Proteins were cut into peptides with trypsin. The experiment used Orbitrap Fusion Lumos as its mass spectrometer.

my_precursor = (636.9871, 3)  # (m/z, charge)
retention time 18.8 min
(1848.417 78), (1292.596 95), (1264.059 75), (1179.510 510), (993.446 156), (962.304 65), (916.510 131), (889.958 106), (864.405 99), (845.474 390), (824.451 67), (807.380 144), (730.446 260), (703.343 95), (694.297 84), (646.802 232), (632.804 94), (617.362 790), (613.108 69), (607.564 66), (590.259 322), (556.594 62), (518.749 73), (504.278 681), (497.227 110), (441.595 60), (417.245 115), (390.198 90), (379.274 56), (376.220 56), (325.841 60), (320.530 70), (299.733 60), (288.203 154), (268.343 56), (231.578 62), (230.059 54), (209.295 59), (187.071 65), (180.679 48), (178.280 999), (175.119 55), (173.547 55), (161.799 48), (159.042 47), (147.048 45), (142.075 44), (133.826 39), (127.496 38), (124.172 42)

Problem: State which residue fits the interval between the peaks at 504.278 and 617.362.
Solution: The peaks are 113.084 apart, matching leucine or isoleucine (L/I) with residue mass 113.084.

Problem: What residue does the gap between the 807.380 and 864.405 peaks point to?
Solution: For a gap of 57.025, the match is glycine (G), with residue mass 57.021.

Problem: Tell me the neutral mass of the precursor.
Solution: 1907.939 Da, from (m/z − 1.00728) × 3.

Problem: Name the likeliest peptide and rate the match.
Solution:
* MYRENIGEADILSELR [firm, 99%]

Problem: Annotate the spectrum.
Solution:
- 175.119: y(1)
- 288.203: y(2)
- 417.245: y(3)
- 504.278: y(4)
- 617.362: y(5)
- 730.446: y(6)
- 845.474: y(7)
- 916.510: y(8)
- 694.297: b(5)
- 807.380: b(6)
- 864.405: b(7)
- 993.446: b(8)
- 497.227: b(8)++
- 1179.510: b(10)
- 590.259: b(10)++
- 1292.596: b(11)
- 646.802: b(11)++
- 703.343: b(12)++
- 187.071: internal-GE

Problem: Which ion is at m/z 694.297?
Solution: Identity of m/z 694.297: b(5) - the first 5 residues (MYREN), charge 1+.

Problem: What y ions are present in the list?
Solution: y1, y2, y3, y4, y5, y6, y7 and y8.